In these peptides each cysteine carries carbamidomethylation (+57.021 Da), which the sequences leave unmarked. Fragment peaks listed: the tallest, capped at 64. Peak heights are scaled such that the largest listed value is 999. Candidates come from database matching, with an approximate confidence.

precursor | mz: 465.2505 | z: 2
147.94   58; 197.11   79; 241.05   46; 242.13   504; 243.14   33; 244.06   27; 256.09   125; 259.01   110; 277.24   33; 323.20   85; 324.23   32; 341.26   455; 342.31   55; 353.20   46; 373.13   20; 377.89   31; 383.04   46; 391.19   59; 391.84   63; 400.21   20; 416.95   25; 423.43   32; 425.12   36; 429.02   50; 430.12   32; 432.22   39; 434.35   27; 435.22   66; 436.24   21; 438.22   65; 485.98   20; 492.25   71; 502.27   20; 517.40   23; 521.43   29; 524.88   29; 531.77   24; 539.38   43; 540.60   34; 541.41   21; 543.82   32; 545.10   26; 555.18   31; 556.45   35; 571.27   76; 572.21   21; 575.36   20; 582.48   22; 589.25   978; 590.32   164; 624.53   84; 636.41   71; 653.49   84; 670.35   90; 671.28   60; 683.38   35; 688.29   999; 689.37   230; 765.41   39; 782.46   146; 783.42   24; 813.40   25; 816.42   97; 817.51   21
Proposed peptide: IKVPTNEE
How sure: confident
Also possible: n/a
Theoretical neutral mass: 928.4866 Da
Share of listed intensity explained: 74%
Taxon: Schizosaccharomyces pombe
Residues the ladder does not order: none
Annotation: 242.13 (b2), 259.01 (y2-H2O), 277.24 (y2), 323.20 (b3-H2O), 341.26 (b3), 373.13 (y3-H2O), 391.19 (y3), 438.22 (b4), 492.25 (y4), 521.43 (b5-H2O), 539.38 (b5), 571.27 (y5-H2O), 589.25 (y5), 590.32 (y5 isotope), 636.41 (b6-NH3), 653.49 (b6), 670.35 (y6-H2O), 688.29 (y6), 689.37 (y6 isotope), 765.41 (b7-NH3), 782.46 (b7), 783.42 (b7 isotope), 816.42 (y7), 817.51 (y7 isotope)

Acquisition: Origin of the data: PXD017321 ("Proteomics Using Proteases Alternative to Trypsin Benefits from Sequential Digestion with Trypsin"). The sample was sourced from Schizosaccharomyces pombe OY26. The spectra come from LTQ Orbitrap Elite, and fragmentation was by CID. The fragment scans are low resolution (about ±0.5 m/z).